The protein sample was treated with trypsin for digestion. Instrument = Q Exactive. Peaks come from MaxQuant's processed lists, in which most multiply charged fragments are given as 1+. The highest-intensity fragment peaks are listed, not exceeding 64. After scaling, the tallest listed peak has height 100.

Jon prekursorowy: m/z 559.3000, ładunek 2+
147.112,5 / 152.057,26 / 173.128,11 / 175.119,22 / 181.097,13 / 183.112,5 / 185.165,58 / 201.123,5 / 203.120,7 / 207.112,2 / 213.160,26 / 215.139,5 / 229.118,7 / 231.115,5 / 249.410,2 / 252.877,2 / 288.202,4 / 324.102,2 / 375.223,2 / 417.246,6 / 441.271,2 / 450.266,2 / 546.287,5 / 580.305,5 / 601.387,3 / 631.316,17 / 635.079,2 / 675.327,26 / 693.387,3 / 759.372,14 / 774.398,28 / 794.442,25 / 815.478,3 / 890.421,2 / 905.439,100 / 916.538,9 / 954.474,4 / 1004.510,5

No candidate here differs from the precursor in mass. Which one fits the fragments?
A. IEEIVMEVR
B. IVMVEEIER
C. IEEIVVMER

Answer: B, IVMVEEIER.

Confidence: 99%
Annotated peaks:
y(7): 905.439
a(2): 185.165
y(6): 774.398
y(5): 675.327
b(2): 213.160
y(1): 175.119
VE internal: 229.118
VM-CO internal: 203.120
y(3): 417.246
y(4): 546.287
y(8): 1004.510
VM internal: 231.115
VE-CO internal: 201.123